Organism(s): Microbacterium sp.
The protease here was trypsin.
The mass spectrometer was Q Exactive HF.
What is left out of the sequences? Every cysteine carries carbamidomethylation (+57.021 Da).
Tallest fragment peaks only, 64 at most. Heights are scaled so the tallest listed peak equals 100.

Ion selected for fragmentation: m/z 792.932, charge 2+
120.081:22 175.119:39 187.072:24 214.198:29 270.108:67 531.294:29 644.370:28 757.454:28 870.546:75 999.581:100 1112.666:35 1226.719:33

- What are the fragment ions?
  y1 +R = 175.119; y4 +DQL = 531.294; y5 +L = 644.370; y6 +L = 757.454; y7 +L = 870.546; y8 +E = 999.581; y9 +L = 1112.666; y10 +N = 1226.719; b2 +DA = 187.072; b3-H2O = 270.108

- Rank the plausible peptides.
  DATANLELLLDQLR
Conf.: very high, 99%

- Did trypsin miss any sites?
  No missed cleavages.

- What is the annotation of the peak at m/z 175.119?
  That's y1 at m/z 175.119, in other words the last residue (R), charge 1+.

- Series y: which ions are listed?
  y1, y4, y5, y6, y7, y8, y9 and y10.

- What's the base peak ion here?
  m/z 999.581 is y8: the last 8 residues (ELLLDQLR), charge 1+.